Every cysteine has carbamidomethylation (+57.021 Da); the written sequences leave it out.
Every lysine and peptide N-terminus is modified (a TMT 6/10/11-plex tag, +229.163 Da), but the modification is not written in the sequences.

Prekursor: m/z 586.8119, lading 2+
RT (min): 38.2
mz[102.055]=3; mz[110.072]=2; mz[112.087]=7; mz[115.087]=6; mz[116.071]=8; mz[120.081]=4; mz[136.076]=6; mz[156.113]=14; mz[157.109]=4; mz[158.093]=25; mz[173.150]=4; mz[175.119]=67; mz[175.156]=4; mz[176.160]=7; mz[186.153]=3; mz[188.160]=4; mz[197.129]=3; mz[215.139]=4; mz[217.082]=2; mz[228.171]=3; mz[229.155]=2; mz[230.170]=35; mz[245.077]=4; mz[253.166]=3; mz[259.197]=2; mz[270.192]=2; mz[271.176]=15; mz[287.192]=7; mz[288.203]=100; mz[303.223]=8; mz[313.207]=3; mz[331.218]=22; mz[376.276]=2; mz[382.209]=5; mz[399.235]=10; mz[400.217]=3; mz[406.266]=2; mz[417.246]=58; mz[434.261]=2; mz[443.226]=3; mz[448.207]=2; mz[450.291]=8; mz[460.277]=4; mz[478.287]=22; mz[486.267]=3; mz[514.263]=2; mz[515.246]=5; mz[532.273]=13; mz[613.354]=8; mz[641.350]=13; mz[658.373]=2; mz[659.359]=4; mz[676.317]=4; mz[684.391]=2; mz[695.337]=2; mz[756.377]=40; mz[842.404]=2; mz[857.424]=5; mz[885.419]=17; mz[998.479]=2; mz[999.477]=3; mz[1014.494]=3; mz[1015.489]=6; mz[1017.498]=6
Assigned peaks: 175.119 [y1] | 288.203 [y2] | 417.246 [y3] | 532.273 [y4] | 641.350 [b4] | 756.377 [b5] | 885.419 [b6] | 157.109 [y1-H2O] | 158.093 [y1-NH3] | 270.192 [y2-H2O] | 271.176 [y2-NH3] | 399.235 [y3-H2O] | 400.217 [y3-NH3] | 514.263 [y4-H2O] | 515.246 [y4-NH3] | 613.354 [a4] | 857.424 [a6] | 217.082 [internal DQ(+0.98)-CO] | 245.077 [internal DQ(+0.98)] | 112.087 [immonium R-NH3] | 230.170 [tag ion]
Peptide: AQDPDQ(+0.98)LR, weak / AQPDDQ(+0.98)LR, very weak
The order of two neighbouring residues is in doubt.

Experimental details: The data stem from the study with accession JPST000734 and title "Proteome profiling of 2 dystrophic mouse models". The biological material was derived from Mus musculus. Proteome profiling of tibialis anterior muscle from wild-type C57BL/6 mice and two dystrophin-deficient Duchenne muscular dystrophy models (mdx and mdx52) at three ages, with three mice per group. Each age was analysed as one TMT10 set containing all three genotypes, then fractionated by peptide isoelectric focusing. The protease here was trypsin. Instrument = Q Exactive; fragmentation = HCD.